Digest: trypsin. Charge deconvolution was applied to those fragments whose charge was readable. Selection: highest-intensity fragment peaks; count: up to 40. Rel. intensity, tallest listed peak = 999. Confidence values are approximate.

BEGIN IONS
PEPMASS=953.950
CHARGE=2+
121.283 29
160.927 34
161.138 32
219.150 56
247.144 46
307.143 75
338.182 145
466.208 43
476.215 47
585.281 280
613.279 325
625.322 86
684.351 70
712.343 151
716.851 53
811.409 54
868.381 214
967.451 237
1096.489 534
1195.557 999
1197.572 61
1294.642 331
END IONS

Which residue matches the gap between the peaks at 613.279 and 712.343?
gap=99.064; residue=valine (V); residue mass=99.068

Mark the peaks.
a2 219.150
b2 247.144
y2 338.182
internal NDHV 466.208
b4 476.215
a5 585.281
b5 613.279
a6 684.351
b6 712.343
b7 811.409
y7 868.381
y8 967.451
y9 1096.489
y10 1195.557
y11 1294.642

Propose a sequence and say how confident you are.
VFNDHVVEVSENAEYR - very strong